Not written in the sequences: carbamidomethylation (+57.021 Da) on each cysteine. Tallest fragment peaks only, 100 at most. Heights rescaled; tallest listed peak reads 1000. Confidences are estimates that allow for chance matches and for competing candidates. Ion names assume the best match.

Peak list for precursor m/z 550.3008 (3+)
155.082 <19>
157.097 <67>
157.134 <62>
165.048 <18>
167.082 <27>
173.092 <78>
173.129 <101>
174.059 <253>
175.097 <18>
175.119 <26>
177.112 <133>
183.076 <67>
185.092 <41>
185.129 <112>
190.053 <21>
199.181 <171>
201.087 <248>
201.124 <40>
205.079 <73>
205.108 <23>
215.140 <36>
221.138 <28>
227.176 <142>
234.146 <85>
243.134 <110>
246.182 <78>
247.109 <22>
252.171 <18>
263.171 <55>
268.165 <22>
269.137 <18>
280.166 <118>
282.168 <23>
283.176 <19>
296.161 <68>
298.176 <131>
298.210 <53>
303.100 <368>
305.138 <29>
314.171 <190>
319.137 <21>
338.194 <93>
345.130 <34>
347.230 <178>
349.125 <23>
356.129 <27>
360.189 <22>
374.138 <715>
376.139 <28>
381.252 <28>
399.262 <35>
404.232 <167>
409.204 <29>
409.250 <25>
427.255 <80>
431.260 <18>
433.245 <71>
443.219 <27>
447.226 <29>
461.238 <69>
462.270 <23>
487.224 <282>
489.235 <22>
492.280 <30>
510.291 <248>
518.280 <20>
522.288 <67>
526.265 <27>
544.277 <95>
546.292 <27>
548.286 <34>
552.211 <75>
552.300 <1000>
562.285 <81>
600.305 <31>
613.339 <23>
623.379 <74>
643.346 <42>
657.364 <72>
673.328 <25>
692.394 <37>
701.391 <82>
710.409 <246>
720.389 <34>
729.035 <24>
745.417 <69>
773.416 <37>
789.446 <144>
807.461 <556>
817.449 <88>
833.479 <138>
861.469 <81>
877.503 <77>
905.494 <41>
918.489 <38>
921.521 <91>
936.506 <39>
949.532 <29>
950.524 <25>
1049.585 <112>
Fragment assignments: 246.182 -> y2 +VK; 347.230 -> y3 +T; 510.291 -> y4 +Y; 623.379 -> y5 +L; 710.409 -> y6 +S; 807.461 -> y7 +P; 404.232 -> y7++; 936.506 -> y8 +E; 1049.585 -> y9 +L; 174.059 -> b1 +[Acetyl]-M; 303.100 -> b2 +E; 374.138 -> b3 +A; 487.224 -> b4 +L; 600.305 -> b5 +I; 492.280 -> y4-H2O; 692.394 -> y6-H2O; 789.446 -> y7-H2O; 918.489 -> y8-H2O; 356.129 -> b3-H2O; 280.166 -> internal PSL-H2O; 296.161 -> internal EAL-H2O; 298.176 -> internal PSL; 314.171 -> internal EAL; 427.255 -> internal EALI; 461.238 -> internal PSLY; 562.285 -> internal PSLYT
Candidate sequences:
#1 [Acetyl]-MEALILEPSLYTVK | 99%
PTMs: acetylation on the N-terminus | Chemical formula: C76H125N15O23S | Theoretical neutral mass: 1647.8793 Da | Intensity explained: 47% | Bond coverage: 12 of 13 | Protein: Coatomer subunit zeta-1 (COPZ1, P61923) | Taxon: Homo sapiens | Order not shown by the fragments: V13-K14

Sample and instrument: Organism(s): Homo sapiens. Sample conditions: extract: multiplexed inhibitor bead enrichment, on-bead trypsin digestion; method: Q Exactive LC-MS/MS. Peptides were generated by digestion with trypsin. Fragmentation mode: HCD.